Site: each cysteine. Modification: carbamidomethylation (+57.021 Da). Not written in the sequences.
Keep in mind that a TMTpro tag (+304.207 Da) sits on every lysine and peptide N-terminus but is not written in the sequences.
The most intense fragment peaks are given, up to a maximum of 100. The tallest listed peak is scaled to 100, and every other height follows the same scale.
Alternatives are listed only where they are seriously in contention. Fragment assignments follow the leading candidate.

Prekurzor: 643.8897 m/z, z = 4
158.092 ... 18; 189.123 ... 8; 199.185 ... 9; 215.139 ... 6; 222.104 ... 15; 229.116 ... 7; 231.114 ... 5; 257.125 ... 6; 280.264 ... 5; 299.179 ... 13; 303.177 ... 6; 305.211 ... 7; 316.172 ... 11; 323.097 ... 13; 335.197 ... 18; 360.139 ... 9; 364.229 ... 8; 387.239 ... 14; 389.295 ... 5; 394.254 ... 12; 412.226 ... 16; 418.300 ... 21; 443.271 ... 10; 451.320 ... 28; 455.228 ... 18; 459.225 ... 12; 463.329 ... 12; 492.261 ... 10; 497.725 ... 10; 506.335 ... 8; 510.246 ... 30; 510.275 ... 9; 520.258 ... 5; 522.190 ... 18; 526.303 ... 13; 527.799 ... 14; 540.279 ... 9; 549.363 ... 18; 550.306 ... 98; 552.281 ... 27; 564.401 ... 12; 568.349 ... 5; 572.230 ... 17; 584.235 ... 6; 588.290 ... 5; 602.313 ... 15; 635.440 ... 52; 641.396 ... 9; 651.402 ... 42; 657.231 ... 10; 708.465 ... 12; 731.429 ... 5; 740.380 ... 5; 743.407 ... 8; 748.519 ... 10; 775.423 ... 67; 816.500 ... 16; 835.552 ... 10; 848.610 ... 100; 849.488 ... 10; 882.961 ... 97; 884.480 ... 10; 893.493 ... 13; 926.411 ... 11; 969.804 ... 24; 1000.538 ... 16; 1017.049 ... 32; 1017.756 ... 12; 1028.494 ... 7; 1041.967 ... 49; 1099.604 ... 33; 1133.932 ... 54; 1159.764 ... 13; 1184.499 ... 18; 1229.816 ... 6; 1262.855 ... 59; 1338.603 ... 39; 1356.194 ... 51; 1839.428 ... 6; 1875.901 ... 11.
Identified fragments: intact tag = 305.211; b1 = 418.300; y1 = 451.320; y2 = 564.401; y3 = 635.440; y4 = 748.519; b4 = 775.423; y5 = 835.552; b6 = 1000.538; b7 = 1099.604; y9 = 1229.816
Match: INQDPQVMLAPLISIALK
Confidence: 99%
Backbone bonds with an ion: 10 of 17
Protein: Phosphoglucomutase-1 (PGM1, P36871)
Precursor neutral mass: 2571.530 Da
Order not fixed by the main ion series: N2-D4, P5-Q6, M8-L9, A10-I13

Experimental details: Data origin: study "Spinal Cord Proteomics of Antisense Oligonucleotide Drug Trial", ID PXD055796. Species of origin: Homo sapiens. Sample conditions: run type: fraction series; material: spinal cord tissue; extract: high-pH reversed-phase peptide fraction; fraction: 49. The protease here was trypsin. Instrument used: Orbitrap Astral. Fragmentation used: HCD.